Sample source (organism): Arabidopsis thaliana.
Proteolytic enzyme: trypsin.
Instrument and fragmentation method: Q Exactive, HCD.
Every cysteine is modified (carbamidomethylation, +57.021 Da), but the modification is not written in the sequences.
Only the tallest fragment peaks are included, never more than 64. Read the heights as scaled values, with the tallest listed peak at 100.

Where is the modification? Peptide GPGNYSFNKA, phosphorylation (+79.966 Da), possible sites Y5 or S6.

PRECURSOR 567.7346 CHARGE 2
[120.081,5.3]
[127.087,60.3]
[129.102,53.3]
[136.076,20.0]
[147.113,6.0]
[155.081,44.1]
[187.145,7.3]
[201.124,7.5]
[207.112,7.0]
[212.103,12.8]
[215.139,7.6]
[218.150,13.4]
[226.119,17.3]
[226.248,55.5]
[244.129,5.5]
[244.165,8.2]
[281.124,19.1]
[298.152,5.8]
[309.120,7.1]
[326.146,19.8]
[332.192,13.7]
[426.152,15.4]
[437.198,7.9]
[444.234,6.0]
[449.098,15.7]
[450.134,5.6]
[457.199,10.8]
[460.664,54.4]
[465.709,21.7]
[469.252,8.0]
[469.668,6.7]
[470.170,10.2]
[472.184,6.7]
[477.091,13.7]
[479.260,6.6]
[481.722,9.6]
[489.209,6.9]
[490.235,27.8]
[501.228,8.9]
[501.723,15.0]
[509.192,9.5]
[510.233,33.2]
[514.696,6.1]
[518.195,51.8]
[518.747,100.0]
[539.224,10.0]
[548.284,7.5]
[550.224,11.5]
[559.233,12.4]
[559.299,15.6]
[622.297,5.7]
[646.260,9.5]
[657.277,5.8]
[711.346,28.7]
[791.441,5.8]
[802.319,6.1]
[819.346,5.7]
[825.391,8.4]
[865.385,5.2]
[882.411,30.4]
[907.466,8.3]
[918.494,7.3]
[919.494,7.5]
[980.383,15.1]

The ions b5 at 489.209 and y5 at 646.260 fit S6 and not Y5. It sits on S6: GPGNYS(ph)FNKA.

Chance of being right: 99%
Marked peaks: 218.150: y2, 332.192: y3, 479.260: y4, 646.260: y5, 980.383: y8, 539.224: y9(2+), 155.081: b2, 212.103: b3, 326.146: b4, 489.209: b5, 201.124: y2-17, 548.284: y5-98, 711.346: y6-98, 825.391: y7-98, 882.411: y8-98, 490.235: y9-98(2+), 309.120: b4-17, 472.184: b5-17, 819.346: b8-98, 514.696: b9-17(2+), 127.087: a2, 298.152: a4, 518.747: p-98(2+), 120.081: imm F, 136.076: imm Y